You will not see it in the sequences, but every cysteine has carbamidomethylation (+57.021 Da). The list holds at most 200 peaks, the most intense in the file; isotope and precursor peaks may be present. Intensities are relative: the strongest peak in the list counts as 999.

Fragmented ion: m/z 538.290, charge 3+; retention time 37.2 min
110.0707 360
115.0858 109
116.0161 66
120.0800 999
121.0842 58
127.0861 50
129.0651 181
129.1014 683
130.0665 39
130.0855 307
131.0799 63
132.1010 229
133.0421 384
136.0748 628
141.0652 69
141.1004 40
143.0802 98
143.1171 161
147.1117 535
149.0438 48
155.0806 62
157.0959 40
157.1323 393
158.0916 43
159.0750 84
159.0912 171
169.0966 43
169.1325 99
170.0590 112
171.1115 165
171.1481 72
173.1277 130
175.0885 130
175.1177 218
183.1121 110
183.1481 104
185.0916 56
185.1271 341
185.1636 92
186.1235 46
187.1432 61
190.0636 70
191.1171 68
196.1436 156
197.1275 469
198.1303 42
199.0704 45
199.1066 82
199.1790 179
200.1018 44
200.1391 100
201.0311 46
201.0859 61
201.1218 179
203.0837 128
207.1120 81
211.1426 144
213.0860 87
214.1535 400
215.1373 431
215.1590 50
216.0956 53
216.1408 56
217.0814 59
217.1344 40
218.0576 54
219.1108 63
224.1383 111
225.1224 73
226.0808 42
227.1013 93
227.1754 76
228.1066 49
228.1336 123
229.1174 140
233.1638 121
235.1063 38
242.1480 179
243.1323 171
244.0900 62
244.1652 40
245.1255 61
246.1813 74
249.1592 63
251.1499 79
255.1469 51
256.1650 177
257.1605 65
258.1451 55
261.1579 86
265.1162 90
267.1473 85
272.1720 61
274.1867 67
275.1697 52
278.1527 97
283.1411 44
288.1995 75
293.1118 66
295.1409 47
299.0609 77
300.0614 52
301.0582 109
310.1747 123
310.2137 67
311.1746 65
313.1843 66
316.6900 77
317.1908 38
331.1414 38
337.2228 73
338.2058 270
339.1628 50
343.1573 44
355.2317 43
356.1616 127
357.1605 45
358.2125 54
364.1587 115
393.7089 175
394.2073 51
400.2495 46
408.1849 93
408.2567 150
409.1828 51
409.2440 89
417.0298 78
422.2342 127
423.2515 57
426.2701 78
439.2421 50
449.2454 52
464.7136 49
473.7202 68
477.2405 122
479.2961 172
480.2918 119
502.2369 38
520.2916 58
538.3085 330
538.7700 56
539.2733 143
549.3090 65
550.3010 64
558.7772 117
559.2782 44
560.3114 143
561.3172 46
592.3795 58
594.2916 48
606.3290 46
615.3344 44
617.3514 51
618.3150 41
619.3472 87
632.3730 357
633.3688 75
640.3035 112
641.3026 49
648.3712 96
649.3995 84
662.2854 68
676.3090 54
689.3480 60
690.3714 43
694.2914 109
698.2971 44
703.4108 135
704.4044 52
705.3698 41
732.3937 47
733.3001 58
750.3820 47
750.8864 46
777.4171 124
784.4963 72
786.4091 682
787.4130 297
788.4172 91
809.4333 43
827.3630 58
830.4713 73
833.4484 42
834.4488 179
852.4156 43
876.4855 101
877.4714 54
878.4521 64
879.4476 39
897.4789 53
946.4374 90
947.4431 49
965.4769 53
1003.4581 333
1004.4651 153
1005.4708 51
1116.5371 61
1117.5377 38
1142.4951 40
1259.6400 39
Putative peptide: QLLAALGCPEHLYK, probability 0.99
Formula: C73H117N19O20S
Calculated mass: 1611.8443 Da
Explained intensity: 37%
Backbone bonds with an ion: 12 of 13
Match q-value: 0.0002
Observed mass: 1611.848 Da
Order not shown by the fragments: Q1-L2
Fragment matches: 110.0707 [Imm-H] | 129.1014 [y_1-H2O] | 130.0855 [y_1-NH3] | 133.0421 [Imm-C(cam)] | 136.0748 [Imm-Y] | 147.1117 [y_1] | 214.1535 [a_2] | 215.1590 [a_2 13C] | 224.1383 [b_2-H2O] | 225.1224 [b_2-NH3] | 242.1480 [b_2] | 256.1650 [int. LAA] | 310.1747 [y_2] | 313.1843 [int. AALG] | 331.1414 [int. LGC] | 337.2228 [b_3-H2O] | 338.2058 [b_3-NH3] | 355.2317 [b_3] | 364.1587 [int. PEH] | 393.7089 [y_6(2+)] | 394.2073 [y_6(2+) 13C] | 408.2567 [b_4-H2O] | 409.2440 [b_4-NH3] | 423.2515 [y_3] | 426.2701 [b_4] | 464.7136 [y_7-H2O(2+)] | 473.7202 [y_7(2+)] | 477.2405 [int. PEHL] | 479.2961 [b_5-H2O] | 502.2369 [y_8(2+)] | 558.7772 [y_9(2+)] | 559.2782 [y_9(2+) 13C] | 560.3114 [y_4] | 561.3172 [y_4 13C] | 592.3795 [b_6-H2O] | 594.2916 [y_10(2+)] | 640.3035 [int. PEHLY] | 641.3026 [int. PEHLY 13C] | 649.3995 [b_7-H2O] | 689.3480 [y_5] | 786.4091 [y_6] | 787.4130 [y_6 13C] | 788.4172 [y_6 13C2] | 809.4333 [b_8-H2O] | 946.4374 [y_7] | 947.4431 [y_7 13C] | 1003.4581 [y_8] | 1004.4651 [y_8 13C] | 1005.4708 [y_8 13C2] | 1116.5371 [y_9] | 1117.5377 [y_9 13C]

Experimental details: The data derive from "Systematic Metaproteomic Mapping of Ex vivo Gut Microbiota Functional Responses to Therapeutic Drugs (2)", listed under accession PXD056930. Sample details: organism: human gut metagenome; material: feces (ex vivo cultured gut microbiota). Digestion was done with trypsin. Acquired on Orbitrap Exploris 480 with HCD.